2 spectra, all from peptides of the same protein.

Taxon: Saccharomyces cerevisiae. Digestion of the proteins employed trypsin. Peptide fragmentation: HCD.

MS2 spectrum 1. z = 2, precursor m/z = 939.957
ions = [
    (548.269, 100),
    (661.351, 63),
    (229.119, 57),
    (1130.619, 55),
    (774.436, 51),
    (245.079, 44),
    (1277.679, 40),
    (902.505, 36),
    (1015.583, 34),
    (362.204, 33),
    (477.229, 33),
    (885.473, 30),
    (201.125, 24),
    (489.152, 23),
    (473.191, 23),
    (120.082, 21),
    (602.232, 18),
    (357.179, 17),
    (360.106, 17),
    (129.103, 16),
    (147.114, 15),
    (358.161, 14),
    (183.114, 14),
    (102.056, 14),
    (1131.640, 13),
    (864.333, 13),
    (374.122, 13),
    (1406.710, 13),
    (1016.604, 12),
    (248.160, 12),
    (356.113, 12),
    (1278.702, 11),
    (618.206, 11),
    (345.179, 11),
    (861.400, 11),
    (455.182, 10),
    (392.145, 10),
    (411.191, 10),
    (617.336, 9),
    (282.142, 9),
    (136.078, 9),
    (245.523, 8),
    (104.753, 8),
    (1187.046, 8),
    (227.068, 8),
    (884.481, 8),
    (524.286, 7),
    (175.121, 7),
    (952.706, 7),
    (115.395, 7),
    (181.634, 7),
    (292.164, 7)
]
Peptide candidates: {"LDEDEFDLQLIADNTK": 0.99}
Explained peaks: 548.269 y5, 661.351 y6, 229.119 b2, 1130.619 y10, 774.436 y7, 245.079 DE internal, 1277.679 y11, 902.505 y8, 1015.583 y9, 362.204 y3, 477.229 y4, 885.473 y8-NH3, 201.125 a2, 473.191 b4, 120.082 immonium F, 602.232 b5, 357.179 DLQ internal, 360.106 DED internal, 129.103 y1-H2O, 147.114 y1, 358.161 b3, 102.056 immonium E, 864.333 b7, 374.122 EDE internal, 1406.710 y12, 248.160 y2, 356.113 EDE-H2O internal, 345.179 y3-NH3, 455.182 b4-H2O, 392.145 DEF internal, 227.068 DE-H2O internal, 884.481 y8-H2O

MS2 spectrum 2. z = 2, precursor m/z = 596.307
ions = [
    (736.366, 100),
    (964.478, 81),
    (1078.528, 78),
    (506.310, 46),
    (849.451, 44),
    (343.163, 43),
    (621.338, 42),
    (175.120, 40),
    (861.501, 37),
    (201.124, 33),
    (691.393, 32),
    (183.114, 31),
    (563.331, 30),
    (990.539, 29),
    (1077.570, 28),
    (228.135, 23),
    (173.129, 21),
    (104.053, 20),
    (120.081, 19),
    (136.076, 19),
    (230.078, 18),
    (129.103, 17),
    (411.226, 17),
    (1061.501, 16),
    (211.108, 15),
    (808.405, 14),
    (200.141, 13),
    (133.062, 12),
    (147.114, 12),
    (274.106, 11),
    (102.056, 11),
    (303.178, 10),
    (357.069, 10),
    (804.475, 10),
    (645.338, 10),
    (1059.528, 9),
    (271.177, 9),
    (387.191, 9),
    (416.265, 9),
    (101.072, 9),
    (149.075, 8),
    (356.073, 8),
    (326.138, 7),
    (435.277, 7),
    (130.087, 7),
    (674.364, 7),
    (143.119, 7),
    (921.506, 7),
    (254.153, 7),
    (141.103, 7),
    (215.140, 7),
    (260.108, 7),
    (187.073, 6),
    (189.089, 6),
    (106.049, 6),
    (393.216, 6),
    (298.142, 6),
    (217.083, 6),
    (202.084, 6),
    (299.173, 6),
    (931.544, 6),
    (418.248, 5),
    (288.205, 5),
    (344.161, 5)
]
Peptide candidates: {"INDIDDAFLR": 0.99}
Explained peaks: 736.366 y6, 964.478 y8, 1078.528 y9, 506.310 y4, 849.451 y7, 343.163 b3, 621.338 y5, 175.120 y1, 228.135 b2, 120.081 immonium F, 230.078 ND internal, 1061.501 y9-NH3, 211.108 b2-NH3, 200.141 a2, 271.177 y2-NH3, 326.138 b3-NH3, 435.277 y3, 187.073 DA internal, 202.084 ND-CO internal, 418.248 y3-NH3, 288.205 y2
Probable second peptide in the scan: LSEGLQFLQR [z=2] - 201.124 b2, 303.178 y2, 387.191 b4, 416.265 y3, 563.331 y4, 691.393 y5, 804.475 y6, 861.501 y7, 990.539 y8, 1077.570 y9

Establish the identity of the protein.
Outer mitochondrial transmembrane helix translocase (MSP1, P28737).

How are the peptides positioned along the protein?
INDIDDAFLR (238-247), LDEDEFDLQLIADNTK (276-291).

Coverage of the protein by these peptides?
7% coverage, from 26 of 362 residues.